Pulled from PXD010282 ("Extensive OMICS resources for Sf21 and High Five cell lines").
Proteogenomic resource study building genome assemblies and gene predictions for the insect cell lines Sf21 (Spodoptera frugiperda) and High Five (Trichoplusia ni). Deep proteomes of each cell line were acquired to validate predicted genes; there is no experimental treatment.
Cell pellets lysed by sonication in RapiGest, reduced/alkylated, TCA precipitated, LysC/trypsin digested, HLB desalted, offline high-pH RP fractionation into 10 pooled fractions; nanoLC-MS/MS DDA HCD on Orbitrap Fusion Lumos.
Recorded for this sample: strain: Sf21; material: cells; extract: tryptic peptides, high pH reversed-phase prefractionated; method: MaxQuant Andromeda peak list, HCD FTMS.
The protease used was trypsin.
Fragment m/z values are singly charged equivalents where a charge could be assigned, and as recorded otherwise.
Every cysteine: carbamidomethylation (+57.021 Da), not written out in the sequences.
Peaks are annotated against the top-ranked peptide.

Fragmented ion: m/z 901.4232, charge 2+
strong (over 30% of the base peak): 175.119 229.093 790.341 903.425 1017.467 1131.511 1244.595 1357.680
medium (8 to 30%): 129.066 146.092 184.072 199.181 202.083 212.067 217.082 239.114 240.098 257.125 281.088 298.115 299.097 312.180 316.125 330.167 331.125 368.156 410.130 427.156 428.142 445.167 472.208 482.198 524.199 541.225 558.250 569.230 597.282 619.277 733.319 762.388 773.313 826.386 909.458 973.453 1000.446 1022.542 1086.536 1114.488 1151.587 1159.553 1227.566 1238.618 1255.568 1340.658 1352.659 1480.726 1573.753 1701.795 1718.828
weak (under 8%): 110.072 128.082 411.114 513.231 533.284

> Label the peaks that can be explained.
y1 +R = 175.119; y2 +H = 312.180; y3 +C = 472.208; y4 +F = 619.277; y5 +N = 733.319; y6 +G = 790.341; y7 +L = 903.425; y8 +N = 1017.467; y9 +N = 1131.511; y10 +L = 1244.595; y11 +L = 1357.680; y13 +SE = 1573.753; b2 +NN = 229.093; b3 +S = 316.125; b4 +E = 445.167; b5 +L = 558.250; y6-NH3 = 773.313; y8-NH3 = 1000.446; y9-NH3 = 1114.488; y10-NH3 = 1227.566; y11-NH3 = 1340.658; b2-NH3 = 212.067; b3-H2O = 298.115; b3-NH3 = 299.097; b4-H2O = 427.156; b4-NH3 = 428.142; b5-NH3 = 541.225; internal-NS-H2O = 184.072; internal-NS = 202.083; internal-SE = 217.082; internal-SEL = 330.167; internal-NSE = 331.125; imm. H = 110.072

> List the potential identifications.
1. NNSELLNNLGNFCHR | confident, 99%

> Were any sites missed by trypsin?
None were missed.

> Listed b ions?
b2, b3, b4 and b5.

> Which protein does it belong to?
Methionine--tRNA ligase, cytoplasmic (LOC118279867, A0A9R0E3E4, Spodoptera frugiperda), residues 637 to 651 (not unique: other genes encoding it, 2).